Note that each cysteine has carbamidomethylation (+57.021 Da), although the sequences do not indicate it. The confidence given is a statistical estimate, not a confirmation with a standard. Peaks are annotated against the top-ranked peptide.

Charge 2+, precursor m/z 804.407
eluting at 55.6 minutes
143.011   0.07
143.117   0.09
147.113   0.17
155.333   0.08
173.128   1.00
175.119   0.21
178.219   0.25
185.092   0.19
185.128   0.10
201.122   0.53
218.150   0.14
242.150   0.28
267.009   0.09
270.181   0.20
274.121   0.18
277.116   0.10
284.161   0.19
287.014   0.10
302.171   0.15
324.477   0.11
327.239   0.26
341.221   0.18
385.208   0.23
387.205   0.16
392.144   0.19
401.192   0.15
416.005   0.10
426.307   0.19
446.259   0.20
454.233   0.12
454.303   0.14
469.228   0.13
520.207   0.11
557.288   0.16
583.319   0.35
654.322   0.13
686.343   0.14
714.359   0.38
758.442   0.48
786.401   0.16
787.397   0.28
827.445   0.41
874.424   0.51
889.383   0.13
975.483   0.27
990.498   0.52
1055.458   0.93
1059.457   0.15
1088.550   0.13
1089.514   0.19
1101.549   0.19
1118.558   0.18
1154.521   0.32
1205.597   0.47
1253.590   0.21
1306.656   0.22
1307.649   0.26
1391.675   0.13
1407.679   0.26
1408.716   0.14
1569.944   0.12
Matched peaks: 147.113 is y1 +K, 218.150 is y2 +A, 446.259 is y4 +EV, 583.319 is y5 +H, 714.359 is y6 +M, 827.445 is y7 +L, 990.498 is y8 +Y, 1118.558 is y9 +Q, 1205.597 is y10 +S, 1306.656 is y11 +T, 1407.679 is y12 +T, 201.122 is b2 +SL, 302.171 is b3 +T, 1101.549 is y9-NH3, 284.161 is b3-H2O, 385.208 is b4-H2O, 173.128 is a2, 1307.649 is y11 13C
Best match: SLTTSQYLMHEVAK - very strong
Mods: none; Chemical formula: C70H114N18O23S; Calculated monoisotopic mass: 1606.8025 Da; Matched intensity: 41%; Cleavages seen: 11 of 13; Observed mass: 1606.799 Da; Stretches of unproven order: S1-L2, E11-V12

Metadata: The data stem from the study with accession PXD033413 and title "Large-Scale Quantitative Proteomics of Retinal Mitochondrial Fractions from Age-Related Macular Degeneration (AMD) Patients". Taxon: Homo sapiens. The sample: material: retinal pigment epithelium, organelle-enriched fraction; clinical group: no AMD (Minnesota Grading System stage 1). The protein sample was treated with trypsin for digestion. The spectra were recorded on Orbitrap Fusion Lumos.